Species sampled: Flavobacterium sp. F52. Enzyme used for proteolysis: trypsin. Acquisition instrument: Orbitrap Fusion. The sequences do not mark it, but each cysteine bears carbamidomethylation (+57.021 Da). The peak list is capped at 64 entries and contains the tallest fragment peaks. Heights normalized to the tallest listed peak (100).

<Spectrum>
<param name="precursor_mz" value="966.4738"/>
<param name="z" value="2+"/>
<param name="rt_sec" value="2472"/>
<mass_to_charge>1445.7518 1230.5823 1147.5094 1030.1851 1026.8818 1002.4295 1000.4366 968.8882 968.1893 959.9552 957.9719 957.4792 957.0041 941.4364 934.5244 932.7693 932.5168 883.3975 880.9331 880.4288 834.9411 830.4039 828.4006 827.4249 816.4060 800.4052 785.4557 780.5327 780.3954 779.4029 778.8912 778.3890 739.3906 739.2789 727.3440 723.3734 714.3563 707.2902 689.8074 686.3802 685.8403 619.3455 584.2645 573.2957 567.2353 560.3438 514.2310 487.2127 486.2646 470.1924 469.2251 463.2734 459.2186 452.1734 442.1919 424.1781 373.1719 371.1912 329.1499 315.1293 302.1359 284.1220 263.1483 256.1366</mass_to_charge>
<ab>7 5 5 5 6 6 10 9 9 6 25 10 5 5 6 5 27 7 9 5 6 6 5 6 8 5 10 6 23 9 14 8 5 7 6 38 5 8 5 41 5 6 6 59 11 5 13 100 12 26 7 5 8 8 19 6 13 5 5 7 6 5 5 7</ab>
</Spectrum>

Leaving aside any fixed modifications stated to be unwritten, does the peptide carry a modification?
No.

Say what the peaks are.
b3-H2O (284.12), b3 (302.14), EAN internal (315.13), b4 (373.17), a5 (459.22), y5 (486.26), b5 (487.21), PGDMI internal (514.23), b6-NH3 (567.24), y6 (573.30), b6 (584.26), y7 (686.38), y14^2+ (723.37), y15^2+ (780.40), y8 (785.46), y17^2+ (880.43), y17^2+ isotope (880.93), y9 (932.52), precursor-H2O^2+ (957.48), precursor-NH3^2+ (957.97), b10 (1000.44), b11 (1147.51), y14 (1445.75)

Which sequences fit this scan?
ATEANPGDMIFVLSGPANK
P(correct): 0.99
Not ruled out: -

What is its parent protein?
Aspartate--tRNA ligase (aspS, A0AAC9D0I2, Flavobacterium anhuiense), residues 379 to 397.